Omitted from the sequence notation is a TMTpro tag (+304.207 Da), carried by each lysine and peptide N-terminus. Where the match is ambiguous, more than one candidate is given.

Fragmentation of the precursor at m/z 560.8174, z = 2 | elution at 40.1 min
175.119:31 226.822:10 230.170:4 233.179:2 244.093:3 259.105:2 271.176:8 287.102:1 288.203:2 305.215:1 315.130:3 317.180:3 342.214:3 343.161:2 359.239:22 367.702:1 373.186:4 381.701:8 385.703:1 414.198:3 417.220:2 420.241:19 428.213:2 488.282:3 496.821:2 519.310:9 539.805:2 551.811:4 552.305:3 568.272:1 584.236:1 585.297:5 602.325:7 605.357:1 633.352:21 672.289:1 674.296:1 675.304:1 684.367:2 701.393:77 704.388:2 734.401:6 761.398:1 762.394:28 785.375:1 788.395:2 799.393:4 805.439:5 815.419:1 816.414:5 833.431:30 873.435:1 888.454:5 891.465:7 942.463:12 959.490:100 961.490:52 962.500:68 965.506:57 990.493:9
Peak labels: {"175.119": "y1 +R", "288.203": "y2 +I", "359.239": "y3 +A", "488.282": "y4 +E", "602.325": "y5 +N", "701.393": "y6 +V", "420.241": "b1 +D", "519.310": "b2 +V", "633.352": "b3 +N", "762.394": "b4 +E", "833.431": "b5 +A", "271.176": "y2-NH3", "342.214": "y3-NH3", "585.297": "y5-NH3", "684.367": "y6-NH3", "815.419": "b5-H2O", "605.357": "a3", "734.401": "a4", "805.439": "a5", "551.811": "p-H2O^2", "552.305": "p-NH3^2", "244.093": "NE internal", "315.130": "NEA internal", "343.161": "VNE internal", "414.198": "VNEA internal", "428.213": "NEAI internal", "305.215": "whole tag"}
Candidate: DVNEAIR (prob. 0.99)
Molecular formula: C41[13C]7H82N12[15N]2O16; Monoisotopic mass: 1119.6209 Da; Intensity explained: 44%; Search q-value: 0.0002; Precursor neutral mass: 1119.620 Da; Order not shown by the fragments: none

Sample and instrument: Digestion of the proteins employed trypsin. The spectra were recorded on Orbitrap Fusion Lumos.